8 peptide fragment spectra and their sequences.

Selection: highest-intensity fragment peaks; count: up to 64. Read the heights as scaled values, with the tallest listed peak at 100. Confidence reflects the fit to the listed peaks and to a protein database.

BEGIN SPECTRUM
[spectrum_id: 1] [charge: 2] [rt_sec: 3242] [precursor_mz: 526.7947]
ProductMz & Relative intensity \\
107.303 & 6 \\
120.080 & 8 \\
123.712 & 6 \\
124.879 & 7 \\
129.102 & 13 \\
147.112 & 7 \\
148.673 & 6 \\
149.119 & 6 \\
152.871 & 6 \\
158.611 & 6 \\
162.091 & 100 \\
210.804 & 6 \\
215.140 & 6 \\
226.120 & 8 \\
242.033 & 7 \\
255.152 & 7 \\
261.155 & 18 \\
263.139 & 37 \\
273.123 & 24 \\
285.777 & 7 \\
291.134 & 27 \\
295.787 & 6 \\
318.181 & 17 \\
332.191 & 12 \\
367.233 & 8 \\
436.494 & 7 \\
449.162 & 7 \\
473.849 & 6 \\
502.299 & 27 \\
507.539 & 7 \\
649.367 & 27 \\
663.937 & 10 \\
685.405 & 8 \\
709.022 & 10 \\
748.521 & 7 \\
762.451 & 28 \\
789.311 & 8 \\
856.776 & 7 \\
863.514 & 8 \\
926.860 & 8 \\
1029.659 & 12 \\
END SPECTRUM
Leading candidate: (ac)-FTLFGIANK
ID confidence: 99%
Protein's organism: Homo sapiens
Annotated peaks:
- 147.112: y1
- 261.155: y2
- 332.191: y3
- 502.299: y5
- 649.367: y6
- 762.451: y7
- 291.134: b2
- 129.102: y1-H2O
- 273.123: b2-H2O
- 162.091: a1
- 263.139: a2
- 215.140: internal TL
- 318.181: internal LFG
- 120.080: immonium F

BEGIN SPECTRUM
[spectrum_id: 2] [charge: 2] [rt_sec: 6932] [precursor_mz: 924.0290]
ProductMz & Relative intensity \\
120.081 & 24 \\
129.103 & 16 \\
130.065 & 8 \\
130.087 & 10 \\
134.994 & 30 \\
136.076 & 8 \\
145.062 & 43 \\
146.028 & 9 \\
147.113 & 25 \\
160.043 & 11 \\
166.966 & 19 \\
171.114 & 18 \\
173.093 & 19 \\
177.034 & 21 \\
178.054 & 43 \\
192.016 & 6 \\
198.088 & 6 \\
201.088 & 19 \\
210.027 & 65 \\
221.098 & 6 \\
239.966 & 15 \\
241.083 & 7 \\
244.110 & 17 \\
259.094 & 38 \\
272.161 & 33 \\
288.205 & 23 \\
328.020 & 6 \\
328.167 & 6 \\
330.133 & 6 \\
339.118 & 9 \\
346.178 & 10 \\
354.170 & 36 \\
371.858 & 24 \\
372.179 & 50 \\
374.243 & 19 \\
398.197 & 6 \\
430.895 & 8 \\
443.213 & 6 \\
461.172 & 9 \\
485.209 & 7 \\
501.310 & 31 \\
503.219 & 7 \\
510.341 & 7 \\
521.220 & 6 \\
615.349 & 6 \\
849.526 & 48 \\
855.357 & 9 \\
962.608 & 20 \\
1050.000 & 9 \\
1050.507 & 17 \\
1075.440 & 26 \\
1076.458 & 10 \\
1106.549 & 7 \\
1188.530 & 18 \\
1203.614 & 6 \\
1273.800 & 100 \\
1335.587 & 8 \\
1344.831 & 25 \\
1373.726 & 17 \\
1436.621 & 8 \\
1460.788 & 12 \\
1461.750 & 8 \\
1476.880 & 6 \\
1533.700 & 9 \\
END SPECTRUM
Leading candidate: EELMAPTLLPELHLLK
ID confidence: 99%
Protein's organism: Homo sapiens
Annotated peaks:
- 147.113: y1
- 510.341: y4
- 849.526: y7
- 962.608: y8
- 1273.800: y11
- 1344.831: y12
- 259.094: b2
- 372.179: b3
- 503.219: b4
- 129.103: y1-H2O
- 130.087: y1-NH3
- 241.083: b2-H2O
- 354.170: b3-H2O
- 485.209: b4-H2O

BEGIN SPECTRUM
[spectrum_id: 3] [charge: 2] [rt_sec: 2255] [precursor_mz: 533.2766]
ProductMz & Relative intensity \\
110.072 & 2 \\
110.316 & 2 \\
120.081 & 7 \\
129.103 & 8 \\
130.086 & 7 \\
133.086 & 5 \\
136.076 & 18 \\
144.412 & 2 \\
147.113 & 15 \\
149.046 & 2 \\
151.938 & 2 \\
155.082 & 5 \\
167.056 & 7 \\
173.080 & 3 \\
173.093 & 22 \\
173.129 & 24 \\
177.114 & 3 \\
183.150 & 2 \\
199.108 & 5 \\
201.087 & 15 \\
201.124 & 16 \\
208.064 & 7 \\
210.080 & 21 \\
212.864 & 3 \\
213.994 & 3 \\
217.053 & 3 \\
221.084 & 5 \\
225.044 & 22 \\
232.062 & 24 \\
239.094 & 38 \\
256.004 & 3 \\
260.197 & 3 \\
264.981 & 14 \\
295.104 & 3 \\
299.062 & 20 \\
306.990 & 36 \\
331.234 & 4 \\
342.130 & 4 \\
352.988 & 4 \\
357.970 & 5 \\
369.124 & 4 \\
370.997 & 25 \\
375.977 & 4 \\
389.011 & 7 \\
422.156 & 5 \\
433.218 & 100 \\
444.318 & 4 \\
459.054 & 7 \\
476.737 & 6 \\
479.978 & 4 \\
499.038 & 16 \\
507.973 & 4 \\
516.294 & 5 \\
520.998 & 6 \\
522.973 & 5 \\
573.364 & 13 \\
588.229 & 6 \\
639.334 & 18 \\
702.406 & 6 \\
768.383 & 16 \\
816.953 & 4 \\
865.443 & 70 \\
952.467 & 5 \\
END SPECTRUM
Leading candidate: AQ(deam)YEEIALK
ID confidence: 90%
Protein's organism: Homo sapiens
Annotated peaks:
- 147.113: y1
- 260.197: y2
- 331.234: y3
- 444.318: y4
- 573.364: y5
- 702.406: y6
- 201.087: b2
- 129.103: y1-H2O
- 130.086: y1-NH3
- 173.093: a2
- 136.076: immonium Y

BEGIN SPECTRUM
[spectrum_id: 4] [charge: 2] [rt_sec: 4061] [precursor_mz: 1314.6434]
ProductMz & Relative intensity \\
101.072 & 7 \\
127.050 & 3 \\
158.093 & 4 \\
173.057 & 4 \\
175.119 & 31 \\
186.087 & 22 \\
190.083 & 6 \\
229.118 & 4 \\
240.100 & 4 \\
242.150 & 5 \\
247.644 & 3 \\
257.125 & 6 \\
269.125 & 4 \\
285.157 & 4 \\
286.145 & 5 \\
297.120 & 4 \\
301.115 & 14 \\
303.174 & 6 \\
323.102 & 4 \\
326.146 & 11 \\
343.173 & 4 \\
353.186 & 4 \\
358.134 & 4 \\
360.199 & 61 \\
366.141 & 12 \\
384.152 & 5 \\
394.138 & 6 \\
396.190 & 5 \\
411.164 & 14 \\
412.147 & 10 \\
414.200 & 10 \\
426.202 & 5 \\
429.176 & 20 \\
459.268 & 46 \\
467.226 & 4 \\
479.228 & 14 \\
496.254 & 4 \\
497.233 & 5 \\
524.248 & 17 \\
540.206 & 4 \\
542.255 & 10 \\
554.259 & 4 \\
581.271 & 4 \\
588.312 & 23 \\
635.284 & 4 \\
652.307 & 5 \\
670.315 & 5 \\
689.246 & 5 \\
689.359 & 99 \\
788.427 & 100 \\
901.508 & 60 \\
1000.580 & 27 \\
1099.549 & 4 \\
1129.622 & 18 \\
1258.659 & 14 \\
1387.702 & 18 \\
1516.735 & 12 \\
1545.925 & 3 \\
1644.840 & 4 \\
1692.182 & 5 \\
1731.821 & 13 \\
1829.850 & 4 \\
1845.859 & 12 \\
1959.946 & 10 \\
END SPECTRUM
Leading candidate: GALN(deam)GQGALNSQEEEEVIVTEVGQR
ID confidence: 98%
Protein's organism: Homo sapiens
Annotated peaks:
- 175.119: y1
- 303.174: y2
- 360.199: y3
- 459.268: y4
- 588.312: y5
- 689.359: y6
- 788.427: y7
- 901.508: y8
- 1000.580: y9
- 1129.622: y10
- 1258.659: y11
- 1387.702: y12
- 1516.735: y13
- 1731.821: y15
- 1845.859: y16
- 242.150: b3
- 414.200: b5
- 542.255: b6
- 670.315: b8
- 158.093: y1-NH3
- 343.173: y3-NH3
- 396.190: b5-H2O
- 524.248: b6-H2O
- 581.271: b7-H2O
- 652.307: b8-H2O
- 101.072: a2
- 173.057: internal N(deam)G
- 186.087: internal GQ
- 229.118: internal LN(deam)
- 257.125: internal QGA
- 285.157: internal VGQ
- 301.115: internal N(deam)GQ
- 358.134: internal N(deam)GQG

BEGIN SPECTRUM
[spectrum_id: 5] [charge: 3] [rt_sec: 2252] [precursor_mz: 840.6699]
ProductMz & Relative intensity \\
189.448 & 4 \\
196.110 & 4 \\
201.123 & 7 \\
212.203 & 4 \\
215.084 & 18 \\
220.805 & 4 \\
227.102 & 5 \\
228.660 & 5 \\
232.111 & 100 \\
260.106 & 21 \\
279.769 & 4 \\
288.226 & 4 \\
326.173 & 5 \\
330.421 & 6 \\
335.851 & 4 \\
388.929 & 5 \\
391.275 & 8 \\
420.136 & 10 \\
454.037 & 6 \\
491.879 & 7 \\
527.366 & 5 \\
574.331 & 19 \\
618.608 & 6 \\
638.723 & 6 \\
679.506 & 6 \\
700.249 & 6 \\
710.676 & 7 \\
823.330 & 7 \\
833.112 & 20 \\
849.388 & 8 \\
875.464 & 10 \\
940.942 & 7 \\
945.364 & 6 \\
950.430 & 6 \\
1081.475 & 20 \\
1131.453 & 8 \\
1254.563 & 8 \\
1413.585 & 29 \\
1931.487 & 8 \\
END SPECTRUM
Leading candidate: C(cam)VC(cam)AC(cam)GNWVC(cam)TAMTC(cam)DGKNQK
ID confidence: 90%
Protein's organism: Homo sapiens
Annotated peaks:
- 574.331: y5
- 849.388: y7
- 950.430: y8
- 1081.475: y9
- 1413.585: y12
- 260.106: b2
- 420.136: b3
- 232.111: a2

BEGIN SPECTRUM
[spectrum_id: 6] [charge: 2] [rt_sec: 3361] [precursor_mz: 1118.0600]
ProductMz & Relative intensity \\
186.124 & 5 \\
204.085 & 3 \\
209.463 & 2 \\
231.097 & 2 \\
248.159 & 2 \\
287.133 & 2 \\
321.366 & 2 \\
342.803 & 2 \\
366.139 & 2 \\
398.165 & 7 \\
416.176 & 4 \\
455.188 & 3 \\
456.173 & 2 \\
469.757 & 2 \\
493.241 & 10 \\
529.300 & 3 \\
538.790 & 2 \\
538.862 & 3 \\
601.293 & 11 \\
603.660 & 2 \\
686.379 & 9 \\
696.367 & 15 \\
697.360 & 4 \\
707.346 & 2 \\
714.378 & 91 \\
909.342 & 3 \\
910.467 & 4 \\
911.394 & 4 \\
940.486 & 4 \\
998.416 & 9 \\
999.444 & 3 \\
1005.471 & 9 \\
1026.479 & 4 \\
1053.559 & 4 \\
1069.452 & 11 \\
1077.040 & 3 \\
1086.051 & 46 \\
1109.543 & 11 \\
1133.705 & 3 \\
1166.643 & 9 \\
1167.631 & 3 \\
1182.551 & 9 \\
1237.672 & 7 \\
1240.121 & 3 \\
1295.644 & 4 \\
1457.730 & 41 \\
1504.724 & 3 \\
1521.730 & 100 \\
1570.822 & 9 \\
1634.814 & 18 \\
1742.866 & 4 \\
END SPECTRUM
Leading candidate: GQTEGKIPELLASGM(ox)VDNMTK
ID confidence: 99%
Protein's organism: Homo sapiens
Annotated peaks:
- 248.159: y2
- 493.241: y4
- 707.346: y6
- 911.394: y8
- 998.416: y9
- 1069.452: y10
- 1182.551: y11
- 1295.644: y12
- 1521.730: y14
- 1634.814: y15
- 910.467: y17^2
- 287.133: b3
- 416.176: b4
- 601.293: b6
- 714.378: b7
- 940.486: b9
- 1053.559: b10
- 1166.643: b11
- 1237.672: b12
- 1742.866: b17
- 1005.471: y10-CH4SO
- 1457.730: y14-CH4SO
- 1570.822: y15-CH4SO
- 398.165: b4-H2O
- 455.188: b5-H2O
- 456.173: b5-NH3
- 696.367: b7-H2O
- 697.360: b7-NH3
- 686.379: a7
- 1086.051: prec-CH4SO^2
- 1109.543: prec-NH3^2
- 186.124: internal GK
- 231.097: internal TE

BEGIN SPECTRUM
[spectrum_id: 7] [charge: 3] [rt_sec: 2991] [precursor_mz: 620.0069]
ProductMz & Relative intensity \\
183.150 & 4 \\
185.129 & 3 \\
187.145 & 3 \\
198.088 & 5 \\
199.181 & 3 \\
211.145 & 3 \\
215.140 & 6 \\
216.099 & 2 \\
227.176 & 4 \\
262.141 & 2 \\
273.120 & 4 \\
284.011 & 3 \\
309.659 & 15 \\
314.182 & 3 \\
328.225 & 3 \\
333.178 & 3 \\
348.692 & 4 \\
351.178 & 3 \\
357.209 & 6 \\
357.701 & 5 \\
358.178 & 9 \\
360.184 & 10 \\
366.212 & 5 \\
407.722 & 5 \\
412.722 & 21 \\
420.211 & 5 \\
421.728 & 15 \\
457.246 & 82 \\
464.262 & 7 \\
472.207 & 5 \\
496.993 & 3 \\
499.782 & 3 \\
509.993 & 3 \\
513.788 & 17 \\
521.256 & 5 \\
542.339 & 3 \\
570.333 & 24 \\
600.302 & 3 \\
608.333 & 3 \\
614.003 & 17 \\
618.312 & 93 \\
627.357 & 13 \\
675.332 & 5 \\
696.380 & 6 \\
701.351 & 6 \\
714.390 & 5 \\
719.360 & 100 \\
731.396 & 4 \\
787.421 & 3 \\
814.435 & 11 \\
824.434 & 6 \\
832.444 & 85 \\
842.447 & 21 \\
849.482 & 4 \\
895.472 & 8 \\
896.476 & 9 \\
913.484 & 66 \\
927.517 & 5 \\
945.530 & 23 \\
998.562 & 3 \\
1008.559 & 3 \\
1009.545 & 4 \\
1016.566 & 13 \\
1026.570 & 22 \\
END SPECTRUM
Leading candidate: PLM(ox)VLGSQALLTPTSADK
ID confidence: 99%
Protein's organism: Homo sapiens
Annotated peaks:
- 262.141: y2
- 333.178: y3
- 420.211: y4
- 521.256: y5
- 618.312: y6
- 309.659: y6^2
- 719.360: y7
- 360.184: y7^2
- 832.444: y8
- 945.530: y9
- 1016.566: y10
- 824.434: y16^2
- 211.145: b2
- 358.178: b3
- 457.246: b4
- 570.333: b5
- 627.357: b6
- 714.390: b7
- 842.447: b8
- 913.484: b9
- 1026.570: b10
- 600.302: y6-H2O
- 701.351: y7-H2O
- 351.178: y7-H2O^2
- 814.435: y8-H2O
- 407.722: y8-H2O^2
- 927.517: y9-H2O
- 464.262: y9-H2O^2
- 998.562: y10-H2O
- 499.782: y10-H2O^2
- 696.380: b7-H2O
- 849.482: b9-CH4SO
- 895.472: b9-H2O
- 1008.559: b10-H2O
- 1009.545: b10-NH3
- 183.150: a2
- 542.339: a5
- 614.003: prec-H2O^3
- 185.129: internal AL
- 187.145: internal LT-CO
- 198.088: internal SQ-H2O
- 199.181: internal LL-CO
- 215.140: internal LT
- 216.099: internal SQ
- 227.176: internal LL
- 273.120: internal GSQ
- 328.225: internal LLT
- 472.207: internal PTSAD
- 896.476: b9-H2O M+1

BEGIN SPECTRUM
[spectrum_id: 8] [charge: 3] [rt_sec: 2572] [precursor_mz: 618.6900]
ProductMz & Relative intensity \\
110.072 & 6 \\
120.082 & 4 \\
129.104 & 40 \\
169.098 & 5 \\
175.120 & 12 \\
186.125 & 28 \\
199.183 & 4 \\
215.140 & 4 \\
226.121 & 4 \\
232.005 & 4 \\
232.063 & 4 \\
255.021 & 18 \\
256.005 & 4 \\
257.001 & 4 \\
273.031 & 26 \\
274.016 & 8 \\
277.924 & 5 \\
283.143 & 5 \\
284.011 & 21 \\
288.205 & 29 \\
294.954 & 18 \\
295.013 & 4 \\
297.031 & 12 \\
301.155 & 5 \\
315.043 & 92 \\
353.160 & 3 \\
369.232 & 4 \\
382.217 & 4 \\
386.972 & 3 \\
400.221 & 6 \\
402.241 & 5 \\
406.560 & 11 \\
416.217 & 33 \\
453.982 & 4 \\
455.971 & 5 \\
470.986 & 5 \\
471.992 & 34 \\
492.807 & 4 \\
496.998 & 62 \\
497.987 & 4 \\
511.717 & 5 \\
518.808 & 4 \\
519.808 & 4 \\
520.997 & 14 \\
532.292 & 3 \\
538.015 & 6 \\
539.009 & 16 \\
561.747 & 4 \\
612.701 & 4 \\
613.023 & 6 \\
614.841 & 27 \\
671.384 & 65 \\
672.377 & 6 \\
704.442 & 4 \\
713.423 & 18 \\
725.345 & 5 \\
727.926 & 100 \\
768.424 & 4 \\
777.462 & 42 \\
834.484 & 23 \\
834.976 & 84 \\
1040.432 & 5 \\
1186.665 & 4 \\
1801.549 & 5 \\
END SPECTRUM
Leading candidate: GKN(deam)VIISSAAERPLEIR
ID confidence: 99%
Protein's organism: Homo sapiens
Annotated peaks:
- 175.120: y1
- 288.205: y2
- 614.841: y11^2
- 671.384: y12^2
- 727.926: y13^2
- 777.462: y14^2
- 834.976: y15^2
- 186.125: b2
- 301.155: b3
- 400.221: b4
- 713.423: b7
- 518.808: y9-H2O^2
- 169.098: b2-NH3
- 283.143: b3-H2O

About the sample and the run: The sample analysed here came from Homo sapiens. enzyme=trypsin. The fragmentation method was HCD.